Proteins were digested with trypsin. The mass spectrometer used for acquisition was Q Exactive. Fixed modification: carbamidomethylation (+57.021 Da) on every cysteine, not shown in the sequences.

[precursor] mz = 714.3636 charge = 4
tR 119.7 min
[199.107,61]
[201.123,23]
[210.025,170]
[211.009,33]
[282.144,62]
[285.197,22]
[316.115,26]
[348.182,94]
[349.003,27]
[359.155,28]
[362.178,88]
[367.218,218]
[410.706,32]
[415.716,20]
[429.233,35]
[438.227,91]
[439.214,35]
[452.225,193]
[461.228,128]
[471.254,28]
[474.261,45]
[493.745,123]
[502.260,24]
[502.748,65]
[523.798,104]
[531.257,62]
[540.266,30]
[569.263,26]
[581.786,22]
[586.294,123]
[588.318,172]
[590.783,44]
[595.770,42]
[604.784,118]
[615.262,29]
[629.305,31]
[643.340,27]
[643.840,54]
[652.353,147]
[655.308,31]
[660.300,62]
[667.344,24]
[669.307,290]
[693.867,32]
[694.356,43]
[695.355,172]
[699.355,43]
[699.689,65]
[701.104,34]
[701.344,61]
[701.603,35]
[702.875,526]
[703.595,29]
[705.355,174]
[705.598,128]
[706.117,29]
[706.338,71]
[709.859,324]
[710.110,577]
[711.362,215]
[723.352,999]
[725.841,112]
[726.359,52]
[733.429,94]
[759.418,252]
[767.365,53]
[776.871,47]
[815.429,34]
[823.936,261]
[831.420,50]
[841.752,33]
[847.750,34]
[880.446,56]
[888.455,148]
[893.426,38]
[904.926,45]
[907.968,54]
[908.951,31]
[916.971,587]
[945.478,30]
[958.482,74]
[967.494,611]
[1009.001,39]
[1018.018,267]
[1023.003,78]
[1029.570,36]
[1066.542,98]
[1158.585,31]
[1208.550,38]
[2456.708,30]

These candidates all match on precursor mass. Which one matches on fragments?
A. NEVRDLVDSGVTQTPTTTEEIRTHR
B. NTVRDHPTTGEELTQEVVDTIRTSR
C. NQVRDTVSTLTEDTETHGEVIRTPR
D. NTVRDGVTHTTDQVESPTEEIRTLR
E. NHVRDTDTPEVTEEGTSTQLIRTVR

Option B: NTVRDHPTTGEELTQEVVDTIRTSR. Looking at matched b and y ions, we get 0 for A, 28 for B, 0 for C, 2 for D and 4 for E.

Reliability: 0.99
Matched peaks:
199.107 → internal PT
201.123 → internal TV
316.115 → internal GEE
359.155 → internal TQE
362.178 → b6^2
367.218 → y6^2
410.706 → b7^2
429.233 → internal VDTI
452.225 → b8-H2O^2
461.228 → b8^2
474.261 → y8^2
502.748 → b9-H2O^2
523.798 → y9^2
531.257 → b10-H2O^2
540.266 → b10^2
569.263 → b5-NH3
586.294 → b5
588.318 → y10^2
595.770 → b11-H2O^2
604.784 → b11^2
615.262 → internal PTTGEE
643.340 → y11-H2O^2
643.840 → y11-NH3^2
652.353 → y11^2
660.300 → b12-H2O^2
669.307 → b12^2
693.867 → y12-H2O^2
694.356 → y12-NH3^2
695.355 → a6
702.875 → y12^2
709.859 → parent-H2O^4
710.110 → parent-NH3^4
711.362 → y19^3
723.352 → b6
725.841 → b13^2
733.429 → y6
759.418 → y13^2
767.365 → b14-H2O^2
815.429 → y14-NH3^2
823.936 → y14^2
831.420 → b22^3
880.446 → y23^3
888.455 → y15^2
904.926 → b16^2
907.968 → y16-H2O^2
916.971 → y16^2
958.482 → y17-H2O^2
967.494 → y17^2
1009.001 → y18-H2O^2
1018.018 → y18^2
1029.570 → y9-NH3
1066.542 → y19^2
1208.550 → b11